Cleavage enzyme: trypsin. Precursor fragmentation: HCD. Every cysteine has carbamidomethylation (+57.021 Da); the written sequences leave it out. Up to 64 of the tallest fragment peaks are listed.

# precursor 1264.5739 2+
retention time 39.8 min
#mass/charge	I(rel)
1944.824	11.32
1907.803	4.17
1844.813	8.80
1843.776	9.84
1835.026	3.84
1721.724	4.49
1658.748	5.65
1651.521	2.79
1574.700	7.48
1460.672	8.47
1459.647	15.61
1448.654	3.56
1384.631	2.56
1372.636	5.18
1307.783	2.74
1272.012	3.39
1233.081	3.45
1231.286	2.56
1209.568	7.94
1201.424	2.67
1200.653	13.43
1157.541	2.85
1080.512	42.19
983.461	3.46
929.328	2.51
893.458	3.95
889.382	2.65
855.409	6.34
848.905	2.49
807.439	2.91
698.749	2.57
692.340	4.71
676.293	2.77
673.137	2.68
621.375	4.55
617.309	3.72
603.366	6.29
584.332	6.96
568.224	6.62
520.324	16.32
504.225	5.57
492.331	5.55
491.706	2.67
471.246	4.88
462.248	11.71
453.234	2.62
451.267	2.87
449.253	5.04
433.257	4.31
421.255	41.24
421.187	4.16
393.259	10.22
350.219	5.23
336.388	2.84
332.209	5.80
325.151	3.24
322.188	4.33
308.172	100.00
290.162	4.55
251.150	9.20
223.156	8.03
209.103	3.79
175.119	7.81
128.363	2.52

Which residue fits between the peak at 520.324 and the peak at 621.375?
The separation is 101.051, consistent with threonine (T) at residue mass 101.048.

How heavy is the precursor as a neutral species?
2527.133 Da, which is the difference m/z − 1.00728 multiplied by 2.

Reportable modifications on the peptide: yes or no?
Yes. Reportable: oxidation on M9.

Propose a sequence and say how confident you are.
VAHIVTGEM[+15.9949]DSYEPGAYTEGVMR
Probability: 0.99
Also possible: nothing close

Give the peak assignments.
y1 (175.119), y4 (462.248), y6 (692.340), y7 (855.409), y9 (983.461), y10 (1080.512), y11 (1209.568), y12 (1372.636), y13 (1459.647), y14 (1574.700), y15 (1721.724), y17 (1907.803), b3 (308.172), b4 (421.255), b5 (520.324), b6 (621.375), b8 (807.439), b13 (1448.654), y17-CH4SO (1843.776), y18-CH4SO (1944.824), b3-H2O (290.162), b6-H2O (603.366), a4 (393.259), a5 (492.331), internal AH (209.103), internal HI-CO (223.156), internal HI (251.150), internal AHI (322.188), internal HIV (350.219), internal HIVT (451.267)